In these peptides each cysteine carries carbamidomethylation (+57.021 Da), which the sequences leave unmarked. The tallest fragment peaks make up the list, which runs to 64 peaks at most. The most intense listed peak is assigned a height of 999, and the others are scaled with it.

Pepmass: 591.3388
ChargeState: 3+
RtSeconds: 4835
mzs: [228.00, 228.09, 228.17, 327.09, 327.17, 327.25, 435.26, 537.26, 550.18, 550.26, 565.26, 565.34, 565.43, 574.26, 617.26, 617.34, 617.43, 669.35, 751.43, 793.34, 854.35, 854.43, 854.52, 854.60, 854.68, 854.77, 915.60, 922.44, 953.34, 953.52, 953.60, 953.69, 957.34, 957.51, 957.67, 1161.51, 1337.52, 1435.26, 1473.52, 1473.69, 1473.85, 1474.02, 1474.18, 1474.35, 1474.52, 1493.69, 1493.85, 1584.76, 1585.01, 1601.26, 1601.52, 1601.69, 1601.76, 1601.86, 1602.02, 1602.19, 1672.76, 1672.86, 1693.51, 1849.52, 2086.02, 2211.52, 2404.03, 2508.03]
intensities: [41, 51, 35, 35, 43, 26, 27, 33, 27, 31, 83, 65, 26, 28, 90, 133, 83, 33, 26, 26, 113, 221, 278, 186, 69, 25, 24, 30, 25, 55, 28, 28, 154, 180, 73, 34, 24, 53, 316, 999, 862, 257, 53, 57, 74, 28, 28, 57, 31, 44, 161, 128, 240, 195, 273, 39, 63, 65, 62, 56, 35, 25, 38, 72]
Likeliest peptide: VAKPLEIVEDKDFLR
Match confidence: very likely, 95%
Other contenders: none close
Chemical formula: C81H134N20O24 | Mass error: +3.7 ppm | Bond coverage: 8 of 14 | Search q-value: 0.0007 | Neutral mass: 1770.995 Da | Residues the ladder does not order: P4-I7, D10-K11, F13-R15
Labelled peaks: 435.26 (y3); 550.26 (y4); 669.35 (b12(2+)); 751.43 (b7); 793.34 (y6); 922.44 (y7); 1337.52 (b12); 1473.69 (y12); 1584.76 (y13-NH3); 1602.02 (y13); 1672.86 (y14)

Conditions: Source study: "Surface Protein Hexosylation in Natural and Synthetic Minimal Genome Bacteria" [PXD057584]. The study's record names Mycoplasmoides genitalium G37 and Mycoplasma mycoides subsp. capri str. GM12. Sample conditions: strain: JCVI-Syn3A; material: membrane-enriched cell fraction; genotype: synthetic minimal genome; medium: SP4 medium with 3 mg/mL maltose; time: stationary phase; extract: trypsin/Lys-C digest, C18 cleanup. For digestion, trypsin was used. Analysis was carried out on LTQ Orbitrap Velos Pro. Fragments were measured at unit resolution, so match them within 0.5 m/z.